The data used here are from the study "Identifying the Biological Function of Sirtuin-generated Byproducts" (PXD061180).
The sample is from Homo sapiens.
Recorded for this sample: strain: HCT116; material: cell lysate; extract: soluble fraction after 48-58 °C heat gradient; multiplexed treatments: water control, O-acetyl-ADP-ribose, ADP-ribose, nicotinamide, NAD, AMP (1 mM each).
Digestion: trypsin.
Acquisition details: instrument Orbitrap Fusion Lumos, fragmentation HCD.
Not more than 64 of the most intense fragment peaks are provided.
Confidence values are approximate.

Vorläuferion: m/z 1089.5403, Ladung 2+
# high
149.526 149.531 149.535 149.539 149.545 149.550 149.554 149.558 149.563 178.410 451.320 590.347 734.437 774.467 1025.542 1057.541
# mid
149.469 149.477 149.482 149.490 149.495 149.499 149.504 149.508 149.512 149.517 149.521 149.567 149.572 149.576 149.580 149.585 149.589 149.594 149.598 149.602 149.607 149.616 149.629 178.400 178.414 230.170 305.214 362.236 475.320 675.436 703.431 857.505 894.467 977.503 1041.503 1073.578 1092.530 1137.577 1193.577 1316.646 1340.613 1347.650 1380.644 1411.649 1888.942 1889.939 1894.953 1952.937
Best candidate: [+304.2071]-GLDIAM[+15.9949]TDM[+15.9949]C[+57.0215]PGEK[+304.2071]
Match probability: 0.99
Competing matches: none
PTMs: a TMTpro tag on the N-terminus, oxidation on M6, oxidation on M9, carbamidomethylation on C10 and a TMTpro tag on K14; Molecular formula: C78[13C]14H154N18[15N]4O31S3; Calculated mass: 2177.0664 Da; Mass error: -0.1 ppm; Explained intensity: 28%; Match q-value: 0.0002; Source protein: Peptidyl-prolyl cis-trans isomerase FKBP7 (FKBP7, Q9Y680); Location: 95-108; Protein's organism: Homo sapiens; Observed mass: 2177.066 Da; Order taken from the database: M6-D8, P11-E13
What each peak is: 451.320: y1, 734.437: y4, 894.467: y5, 1041.503: y6, 362.236: b1, 475.320: b2, 590.347: b3, 703.431: b4, 774.467: b5, 1137.577: b8, 977.503: y6-64, 1092.530: y7-64, 1193.577: y8-64, 1340.613: y9-64, 1411.649: y10-64, 857.505: b6-64, 1073.578: b8-64, 1380.644: b10-64, 675.436: a4, 1057.541: parent-64^2, 305.214: cleaved tag